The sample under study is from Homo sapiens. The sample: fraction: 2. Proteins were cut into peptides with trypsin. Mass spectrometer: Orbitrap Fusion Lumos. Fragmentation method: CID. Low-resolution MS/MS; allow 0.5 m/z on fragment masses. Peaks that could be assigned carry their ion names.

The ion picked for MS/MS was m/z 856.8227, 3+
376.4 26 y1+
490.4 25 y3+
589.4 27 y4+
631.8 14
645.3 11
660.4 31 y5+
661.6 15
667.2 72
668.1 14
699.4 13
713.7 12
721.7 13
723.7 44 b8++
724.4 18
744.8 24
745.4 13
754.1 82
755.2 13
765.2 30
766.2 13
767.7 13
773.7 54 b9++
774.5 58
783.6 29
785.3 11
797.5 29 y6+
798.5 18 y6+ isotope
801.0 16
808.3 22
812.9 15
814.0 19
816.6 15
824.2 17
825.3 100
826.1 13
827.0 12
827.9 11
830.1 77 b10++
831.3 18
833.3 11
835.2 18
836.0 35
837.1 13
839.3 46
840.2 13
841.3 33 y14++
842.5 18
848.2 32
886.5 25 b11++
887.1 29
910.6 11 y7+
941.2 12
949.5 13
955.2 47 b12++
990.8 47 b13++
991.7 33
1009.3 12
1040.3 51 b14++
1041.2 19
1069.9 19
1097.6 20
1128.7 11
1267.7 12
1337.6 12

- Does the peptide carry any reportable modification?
  Yes. To report: a TMT 6/10/11-plex tag on the N-terminus, a TMT 6/10/11-plex tag on K1, carbamidomethylation on C5 and a TMT 6/10/11-plex tag on K17.

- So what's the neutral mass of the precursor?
  (m/z − 1.00728) × 3 = 2567.446 Da.

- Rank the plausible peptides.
  [TMT6plex]-K[TMT6plex]WDTC[Carbamidomethyl]APEVILHAVGGK[TMT6plex] (0.99)